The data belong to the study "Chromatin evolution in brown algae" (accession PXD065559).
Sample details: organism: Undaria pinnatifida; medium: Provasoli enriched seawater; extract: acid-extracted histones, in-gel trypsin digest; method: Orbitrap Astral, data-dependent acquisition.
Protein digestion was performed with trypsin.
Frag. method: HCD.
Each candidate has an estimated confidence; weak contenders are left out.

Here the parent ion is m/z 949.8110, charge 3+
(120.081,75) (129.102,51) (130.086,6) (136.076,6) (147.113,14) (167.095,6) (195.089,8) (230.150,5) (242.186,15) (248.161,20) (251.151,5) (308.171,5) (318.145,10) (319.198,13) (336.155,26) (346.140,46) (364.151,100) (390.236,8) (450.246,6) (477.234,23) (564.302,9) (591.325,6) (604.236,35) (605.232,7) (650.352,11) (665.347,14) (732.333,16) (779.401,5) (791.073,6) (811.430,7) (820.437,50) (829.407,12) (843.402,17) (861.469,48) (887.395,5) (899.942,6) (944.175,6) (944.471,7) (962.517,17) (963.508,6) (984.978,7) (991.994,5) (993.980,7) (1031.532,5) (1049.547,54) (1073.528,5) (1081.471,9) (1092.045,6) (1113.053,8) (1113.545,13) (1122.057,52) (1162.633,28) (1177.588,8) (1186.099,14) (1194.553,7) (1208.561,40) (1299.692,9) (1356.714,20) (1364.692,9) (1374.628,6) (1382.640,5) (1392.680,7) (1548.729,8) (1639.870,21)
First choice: [Formyl]-TSFIKPYNNDPSVGHLSTPVTSSAATK
P(correct): 75%
Could also be: TS[Formyl]FIKPYNNDPSVGHLSTPVTSSAATK, probability 5%; T[Formyl]SFIKPYNNDPSVGHLSTPVTSSAATK, probability 5%
Protein match: Photosystem I reaction center subunit XI (psaL, A0A6B7II19); Position in protein: 2-28
Assigned peaks (first sequence):
(120.081,75)[Imm-F] (129.102,51)[y1-H2O] (130.086,6)[y1-NH3] (136.076,6)[Imm-Y] (147.113,14)[y1] (167.095,6)[?] (195.089,8)[int. GH] (230.150,5)[y2-H2O] (242.186,15)[int. IK] (248.161,20)[y2] (251.151,5)[int. HL] (308.171,5)[int. GHL] (318.145,10)[?] (319.198,13)[y3] (336.155,26)[a3] (346.140,46)[b3-H2O] (364.151,100)[b3] (390.236,8)[y4] (450.246,6)[?] (477.234,23)[b4] (564.302,9)[y6] (591.325,6)[int. PSVGHL] (604.236,35)[int. PYNND] (605.232,7)[?] (650.352,11)[y13^2] (665.347,14)[y7] (732.333,16)[?] (779.401,5)[?] (791.073,6)[?] (811.430,7)[y17-H2O^2] (820.437,50)[y17^2] (829.407,12)[?] (843.402,17)[b15^2] (861.469,48)[y9] (887.395,5)[?] (899.942,6)[b16^2] (944.175,6)[?] (944.471,7)[?] (962.517,17)[y10] (963.508,6)[?] (984.978,7)[b18-H2O^2] (991.994,5)[y20^2] (993.980,7)[b18^2] (1031.532,5)[y11-H2O] (1049.547,54)[y11] (1073.528,5)[y21^2] (1081.471,9)[?] (1092.045,6)[b20^2] (1113.053,8)[y22-H2O^2] (1113.545,13)[y22-NH3^2] (1122.057,52)[y22^2] (1162.633,28)[y12] (1177.588,8)[?] (1186.099,14)[?] (1194.553,7)[?] (1208.561,40)[b10] (1299.692,9)[y13] (1356.714,20)[y14] (1364.692,9)[?] (1374.628,6)[b12-H2O] (1382.640,5)[?] (1392.680,7)[?] (1548.729,8)[b14] (1639.870,21)[y17]